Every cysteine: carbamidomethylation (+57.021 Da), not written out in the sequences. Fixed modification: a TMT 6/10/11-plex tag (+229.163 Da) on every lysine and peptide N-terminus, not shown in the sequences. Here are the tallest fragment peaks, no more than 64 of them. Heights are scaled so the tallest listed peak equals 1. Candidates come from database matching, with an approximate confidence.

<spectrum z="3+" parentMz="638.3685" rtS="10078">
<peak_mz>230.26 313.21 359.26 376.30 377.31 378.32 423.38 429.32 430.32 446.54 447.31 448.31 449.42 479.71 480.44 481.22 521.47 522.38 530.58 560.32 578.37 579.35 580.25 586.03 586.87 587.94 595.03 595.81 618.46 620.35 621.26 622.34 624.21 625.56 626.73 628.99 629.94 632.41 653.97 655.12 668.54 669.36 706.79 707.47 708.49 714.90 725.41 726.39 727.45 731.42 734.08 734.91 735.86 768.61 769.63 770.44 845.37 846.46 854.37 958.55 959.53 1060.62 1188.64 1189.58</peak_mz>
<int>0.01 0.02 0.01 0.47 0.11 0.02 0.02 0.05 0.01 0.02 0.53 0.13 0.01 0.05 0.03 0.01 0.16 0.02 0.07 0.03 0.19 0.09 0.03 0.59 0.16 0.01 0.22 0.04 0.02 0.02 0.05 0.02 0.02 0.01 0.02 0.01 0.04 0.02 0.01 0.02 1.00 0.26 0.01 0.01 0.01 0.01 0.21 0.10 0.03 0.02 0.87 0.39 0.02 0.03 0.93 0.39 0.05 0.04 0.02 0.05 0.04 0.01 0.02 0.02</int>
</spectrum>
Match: EPIYIITEFMAK
How sure: 99%
Next best: none in contention
PTMs: only the fixed ones
Monoisotopic mass: 1912.0786 Da
Error: +2.7 ppm
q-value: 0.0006
Stretches of unproven order: E1-I5
Annotated peaks:
  376.30 y1
  447.31 y2
  578.37 y3
  725.41 y4
  845.37 b5
  958.55 b6
  479.71 b6²⁺
  530.58 b7²⁺
  1188.64 b8
  595.03 b8²⁺
  668.54 b9²⁺
  734.08 b10²⁺
  769.63 b11²⁺
  429.32 y2-H2O
  560.32 y3-H2O
  521.47 b7-H2O²⁺
  586.03 b8-H2O²⁺
  377.31 y1+i
  430.32 y2-H2O+i
  448.31 y2+i
  579.35 y3+i
  726.39 y4+i
  1189.58 b8+i

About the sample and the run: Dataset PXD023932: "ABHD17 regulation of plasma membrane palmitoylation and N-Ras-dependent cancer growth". The material is from Homo sapiens. The sample: strain: OCI-AML3; material: cells. Proteins were subjected to digestion with trypsin. The method of fragmentation was CID. Expect fragment mass errors of up to 0.5 m/z.